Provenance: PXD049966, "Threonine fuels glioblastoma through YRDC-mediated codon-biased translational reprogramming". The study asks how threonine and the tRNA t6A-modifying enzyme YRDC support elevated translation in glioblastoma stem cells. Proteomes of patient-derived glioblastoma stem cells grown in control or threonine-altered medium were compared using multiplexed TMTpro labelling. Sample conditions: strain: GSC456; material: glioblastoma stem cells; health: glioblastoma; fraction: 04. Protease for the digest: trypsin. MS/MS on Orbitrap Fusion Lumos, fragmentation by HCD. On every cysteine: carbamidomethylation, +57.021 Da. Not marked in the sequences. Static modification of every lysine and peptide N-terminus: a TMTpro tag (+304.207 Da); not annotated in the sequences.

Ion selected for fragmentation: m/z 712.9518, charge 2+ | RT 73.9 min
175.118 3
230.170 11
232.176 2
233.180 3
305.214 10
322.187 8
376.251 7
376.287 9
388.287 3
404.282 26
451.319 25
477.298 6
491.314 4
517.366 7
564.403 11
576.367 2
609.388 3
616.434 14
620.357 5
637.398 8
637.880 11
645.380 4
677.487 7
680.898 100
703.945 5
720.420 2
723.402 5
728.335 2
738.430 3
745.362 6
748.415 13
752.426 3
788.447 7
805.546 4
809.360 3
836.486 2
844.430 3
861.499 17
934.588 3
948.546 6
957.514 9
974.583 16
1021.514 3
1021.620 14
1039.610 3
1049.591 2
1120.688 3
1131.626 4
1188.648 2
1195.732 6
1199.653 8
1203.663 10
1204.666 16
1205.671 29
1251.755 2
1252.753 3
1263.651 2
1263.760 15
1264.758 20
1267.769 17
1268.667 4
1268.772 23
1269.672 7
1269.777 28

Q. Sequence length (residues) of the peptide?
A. Length: 7 residues.

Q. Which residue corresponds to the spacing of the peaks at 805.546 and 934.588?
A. That is a gap of 129.042, so it matches glutamate (E) (residue mass 129.043).

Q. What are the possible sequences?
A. VSEQLLK [99%]

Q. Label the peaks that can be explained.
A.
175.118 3 ?
230.170 11 ?
232.176 2 ?
233.180 3 ?
305.214 10 intact tag
322.187 8 ?
376.251 7 ?
376.287 9 a1
388.287 3 ?
404.282 26 b1
451.319 25 y1
477.298 6 ?
491.314 4 b2
517.366 7 ?
564.403 11 y2
576.367 2 ?
609.388 3 ?
616.434 14 ?
620.357 5 b3
637.398 8 ?
637.880 11 ?
645.380 4 ?
677.487 7 y3
680.898 100 ?
703.945 5 precursor-H2O 2+
720.420 2 a4
723.402 5 ?
728.335 2 ?
738.430 3 ?
745.362 6 ?
748.415 13 b4
752.426 3 ?
788.447 7 ?
805.546 4 y4
809.360 3 ?
836.486 2 ?
844.430 3 ?
861.499 17 b5
934.588 3 y5
948.546 6 ?
957.514 9 ?
974.583 16 b6
1021.514 3 ?
1021.620 14 y6
1039.610 3 ?
1049.591 2 ?
1120.688 3 ?
1131.626 4 ?
1188.648 2 ?
1195.732 6 ?
1199.653 8 ?
1203.663 10 ?
1204.666 16 ?
1205.671 29 ?
1251.755 2 ?
1252.753 3 ?
1263.651 2 ?
1263.760 15 ?
1264.758 20 ?
1267.769 17 ?
1268.667 4 ?
1268.772 23 ?
1269.672 7 ?
1269.777 28 ?

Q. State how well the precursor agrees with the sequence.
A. The calculated m/z equals 712.9521; accordingly, the error equals -0.4 ppm.